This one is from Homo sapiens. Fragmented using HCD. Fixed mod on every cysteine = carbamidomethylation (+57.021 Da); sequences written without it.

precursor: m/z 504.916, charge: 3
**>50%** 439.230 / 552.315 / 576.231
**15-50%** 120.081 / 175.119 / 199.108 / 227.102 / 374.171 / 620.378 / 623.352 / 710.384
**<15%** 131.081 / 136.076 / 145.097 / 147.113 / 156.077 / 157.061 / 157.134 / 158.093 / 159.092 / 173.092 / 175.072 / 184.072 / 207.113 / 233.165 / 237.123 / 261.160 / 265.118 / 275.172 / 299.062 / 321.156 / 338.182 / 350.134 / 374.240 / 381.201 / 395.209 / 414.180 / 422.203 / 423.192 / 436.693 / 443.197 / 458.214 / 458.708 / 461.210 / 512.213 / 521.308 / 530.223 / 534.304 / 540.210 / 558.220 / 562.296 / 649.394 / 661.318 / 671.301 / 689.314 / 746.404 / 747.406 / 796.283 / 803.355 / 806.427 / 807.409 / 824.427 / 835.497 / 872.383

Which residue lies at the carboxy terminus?
The residue is arginine (R).

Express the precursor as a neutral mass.
Applying (m/z − 1.00728) × 3 yields 1511.726 Da.

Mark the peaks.
175.119 y1 | 338.182 y2 | 439.230 y3 | 552.315 y4 | 623.352 y5 | 710.384 y6 | 824.427 y7 | 227.102 b2 | 374.171 b3 | 576.231 b5 | 689.314 b6 | 803.355 b7 | 158.093 y1-NH3 | 321.156 y2-NH3 | 422.203 y3-NH3 | 534.304 y4-H2O | 443.197 b4-H2O | 558.220 b5-H2O | 671.301 b6-H2O | 872.383 b8-H2O | 199.108 a2 | 661.318 a6 | 237.123 internal TY-CO | 265.118 internal TY | 350.134 internal FSD | 120.081 imm. F | 136.076 imm. Y

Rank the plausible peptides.
PEFSDLNSAITYR
Posterior probability: 99%

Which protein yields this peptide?
Cadherin-related family member 5 (CDHR5, Q9HBB8), residues 390 to 402.

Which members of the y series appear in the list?
y1, y2, y3, y4, y5, y6 and y7.